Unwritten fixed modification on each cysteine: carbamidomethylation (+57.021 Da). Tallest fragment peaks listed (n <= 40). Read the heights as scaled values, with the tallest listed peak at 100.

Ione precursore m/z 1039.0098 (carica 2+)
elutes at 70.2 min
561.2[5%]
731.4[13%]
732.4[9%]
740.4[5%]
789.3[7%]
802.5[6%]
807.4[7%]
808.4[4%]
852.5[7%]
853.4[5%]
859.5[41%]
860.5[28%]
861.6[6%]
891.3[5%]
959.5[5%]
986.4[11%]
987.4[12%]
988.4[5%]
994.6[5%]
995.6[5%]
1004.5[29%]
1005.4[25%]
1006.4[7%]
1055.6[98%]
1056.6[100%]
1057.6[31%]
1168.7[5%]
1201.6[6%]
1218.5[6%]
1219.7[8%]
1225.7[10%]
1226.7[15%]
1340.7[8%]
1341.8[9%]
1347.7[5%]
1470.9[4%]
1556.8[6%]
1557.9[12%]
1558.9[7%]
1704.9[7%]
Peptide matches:
  SQSAFSEDGLPVGAGLEDLGK: 99%
Chemical formula: C89H141N23O34
Monoisotopic mass: 2076.0011 Da
Precursor mass error: +1.9 ppm
Bonds covered: 10 of 20
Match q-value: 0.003
Precursor neutral mass: 2076.005 Da
Matched peaks:
y5: 561.2
y7: 731.4
y8: 802.5
y9: 859.5
y9 13C: 860.5
b9-H2O: 891.3
y20++: 995.6
b10-H2O: 1004.5
y11: 1055.6
y12: 1168.7
b12-NH3: 1201.6
b12: 1218.5
y13: 1225.7
y14: 1340.7
y16: 1556.8

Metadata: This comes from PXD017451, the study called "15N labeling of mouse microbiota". Digested with trypsin. MS2 spectra: CID, acquired on LTQ Orbitrap Elite. Low-resolution MS/MS; allow 0.5 m/z on fragment masses.